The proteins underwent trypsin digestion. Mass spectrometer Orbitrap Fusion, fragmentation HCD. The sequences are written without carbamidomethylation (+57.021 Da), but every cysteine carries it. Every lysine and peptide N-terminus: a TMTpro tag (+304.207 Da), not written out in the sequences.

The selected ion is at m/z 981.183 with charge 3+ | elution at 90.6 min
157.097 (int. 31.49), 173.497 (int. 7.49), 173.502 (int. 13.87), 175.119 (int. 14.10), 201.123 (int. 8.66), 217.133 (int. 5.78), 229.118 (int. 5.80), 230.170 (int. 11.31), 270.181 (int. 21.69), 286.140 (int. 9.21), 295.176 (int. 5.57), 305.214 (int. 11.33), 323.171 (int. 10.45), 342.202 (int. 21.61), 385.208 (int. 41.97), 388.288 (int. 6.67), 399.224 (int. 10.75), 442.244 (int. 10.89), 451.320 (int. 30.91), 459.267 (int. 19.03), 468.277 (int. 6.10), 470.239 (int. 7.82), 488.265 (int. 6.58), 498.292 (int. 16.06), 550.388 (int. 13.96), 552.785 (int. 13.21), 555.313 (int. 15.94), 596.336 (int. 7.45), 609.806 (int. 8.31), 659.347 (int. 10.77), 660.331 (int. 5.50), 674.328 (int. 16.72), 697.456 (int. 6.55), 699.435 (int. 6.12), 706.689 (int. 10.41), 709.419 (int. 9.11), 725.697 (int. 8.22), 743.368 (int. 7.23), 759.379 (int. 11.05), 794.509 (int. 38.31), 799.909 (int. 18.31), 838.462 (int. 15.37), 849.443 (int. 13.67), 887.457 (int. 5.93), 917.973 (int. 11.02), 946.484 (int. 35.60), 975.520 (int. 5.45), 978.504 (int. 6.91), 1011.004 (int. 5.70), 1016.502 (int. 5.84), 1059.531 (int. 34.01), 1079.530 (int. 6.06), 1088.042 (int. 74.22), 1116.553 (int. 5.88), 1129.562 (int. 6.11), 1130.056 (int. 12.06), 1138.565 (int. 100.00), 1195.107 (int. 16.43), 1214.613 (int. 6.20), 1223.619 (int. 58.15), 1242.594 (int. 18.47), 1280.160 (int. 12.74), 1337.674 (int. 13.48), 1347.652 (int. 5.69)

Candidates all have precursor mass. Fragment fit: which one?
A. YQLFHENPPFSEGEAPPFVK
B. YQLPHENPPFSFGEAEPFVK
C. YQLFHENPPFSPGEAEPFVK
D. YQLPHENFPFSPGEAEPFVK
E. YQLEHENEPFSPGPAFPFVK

E

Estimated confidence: 99%
Ions assigned: y4 794.509, y1 451.320, b8(2+) 674.328, b4 838.462, y2 550.388, b6(2+) 552.785, cleaved tag 305.214, b3 709.419, b7(2+) 609.806, b2 596.336, b5(2+) 488.265, y3 697.456, b1 468.277, b8 1347.652, b5 975.520